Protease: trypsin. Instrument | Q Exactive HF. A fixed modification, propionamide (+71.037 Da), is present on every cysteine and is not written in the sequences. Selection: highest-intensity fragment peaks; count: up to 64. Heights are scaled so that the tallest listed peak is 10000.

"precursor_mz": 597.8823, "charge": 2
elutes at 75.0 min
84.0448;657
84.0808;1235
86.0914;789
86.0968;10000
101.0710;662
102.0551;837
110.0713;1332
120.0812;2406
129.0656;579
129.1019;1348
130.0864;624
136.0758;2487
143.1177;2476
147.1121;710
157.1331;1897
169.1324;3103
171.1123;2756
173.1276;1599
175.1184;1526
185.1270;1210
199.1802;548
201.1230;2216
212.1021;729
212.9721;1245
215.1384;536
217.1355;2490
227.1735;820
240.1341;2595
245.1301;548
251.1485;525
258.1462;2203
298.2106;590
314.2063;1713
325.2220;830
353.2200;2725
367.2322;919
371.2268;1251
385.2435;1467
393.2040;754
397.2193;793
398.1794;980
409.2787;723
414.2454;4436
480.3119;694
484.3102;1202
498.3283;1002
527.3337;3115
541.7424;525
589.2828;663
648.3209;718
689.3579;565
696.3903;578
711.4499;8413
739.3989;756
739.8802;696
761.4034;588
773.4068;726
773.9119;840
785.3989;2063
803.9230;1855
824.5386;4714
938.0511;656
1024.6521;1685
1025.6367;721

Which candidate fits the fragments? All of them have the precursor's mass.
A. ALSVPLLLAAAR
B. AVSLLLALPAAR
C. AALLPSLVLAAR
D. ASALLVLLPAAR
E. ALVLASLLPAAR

B

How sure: 0.99
Annotation:
Imm-L/I: 86.0968
a(2): 143.1177
int. LA-CO: 157.1331
b(2): 171.1123
int. SL-CO: 173.1276
y(1): 175.1184
int. LA: 185.1270
int. LL-CO: 199.1802
int. SL: 201.1230
int. LL: 227.1735
b(3)-H2O: 240.1341
b(3): 258.1462
int. LLA: 298.2106
int. SLL: 314.2063
b(4)-H2O: 353.2200
b(4): 371.2268
y(4)-NH3: 397.2193
y(4): 414.2454
b(5): 484.3102
y(5): 527.3337
y(7): 711.4499
y(8): 824.5386
y(10): 1024.6521